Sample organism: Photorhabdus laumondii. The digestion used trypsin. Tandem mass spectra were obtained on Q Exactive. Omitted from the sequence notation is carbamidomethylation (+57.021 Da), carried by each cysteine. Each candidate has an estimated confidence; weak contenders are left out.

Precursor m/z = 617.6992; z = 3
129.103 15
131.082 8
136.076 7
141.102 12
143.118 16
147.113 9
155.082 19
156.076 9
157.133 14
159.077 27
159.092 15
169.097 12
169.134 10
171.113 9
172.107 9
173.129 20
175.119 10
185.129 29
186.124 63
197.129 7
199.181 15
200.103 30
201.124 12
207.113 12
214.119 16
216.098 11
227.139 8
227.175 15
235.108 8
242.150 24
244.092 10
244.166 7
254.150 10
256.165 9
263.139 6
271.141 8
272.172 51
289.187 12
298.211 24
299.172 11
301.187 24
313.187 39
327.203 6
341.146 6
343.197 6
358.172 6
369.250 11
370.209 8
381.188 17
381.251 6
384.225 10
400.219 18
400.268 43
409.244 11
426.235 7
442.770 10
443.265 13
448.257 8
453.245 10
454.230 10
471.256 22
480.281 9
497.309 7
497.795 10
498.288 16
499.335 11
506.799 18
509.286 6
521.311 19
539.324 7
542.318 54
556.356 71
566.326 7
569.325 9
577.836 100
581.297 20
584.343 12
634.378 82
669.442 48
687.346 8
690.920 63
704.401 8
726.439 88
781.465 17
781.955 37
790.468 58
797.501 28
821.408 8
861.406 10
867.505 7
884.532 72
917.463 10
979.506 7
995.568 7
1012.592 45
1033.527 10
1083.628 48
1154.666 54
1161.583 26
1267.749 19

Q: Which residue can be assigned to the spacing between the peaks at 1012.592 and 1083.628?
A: gap=71.036; residue=alanine (A); residue mass=71.037

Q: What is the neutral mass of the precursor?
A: Multiplying (m/z − 1.00728) by 3 gives a neutral mass of 1850.076 Da.

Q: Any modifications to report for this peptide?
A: No modifications to list.

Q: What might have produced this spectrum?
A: TGIQALLAAQSQLGVKPR
Chance of being right: 99%
Other candidates: none found

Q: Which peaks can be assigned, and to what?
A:
y1: 175.119
y2: 272.172
y3: 400.268
y4: 499.335
y5: 556.356
y6: 669.442
y7: 797.501
y8: 884.532
y8^2: 442.770
y9: 1012.592
y9^2: 506.799
y10: 1083.628
y10^2: 542.318
y11: 1154.666
y11^2: 577.836
y12: 1267.749
y12^2: 634.378
y13^2: 690.920
y14^2: 726.439
b2: 159.077
b4: 400.219
b5: 471.256
b6: 584.343
b16^2: 790.468
y8-NH3: 867.505
y9-NH3: 995.568
y9-H2O^2: 497.795
y9-NH3^2: 498.288
y11-NH3^2: 569.325
b3-H2O: 254.150
b5-H2O: 453.245
b5-NH3: 454.230
b6-H2O: 566.326
b16-H2O^2: 781.465
b16-NH3^2: 781.955
a2: 131.082
a3: 244.166
a5: 443.265
internal GI-CO: 143.118
internal AL-CO: 157.133
internal GI: 171.113
internal QA-CO: 172.107
internal AL: 185.129
internal LL-CO: 199.181
internal QA: 200.103
internal QS: 216.098
internal LL: 227.175
internal IQ: 242.150
internal LAA: 256.165
internal AAQ: 271.141
internal ALL: 298.211
internal GIQ: 299.172
internal IQA: 313.187
internal AAQS: 358.172
internal ALLA: 369.250
internal GIQA: 370.209
internal LAAQ: 384.225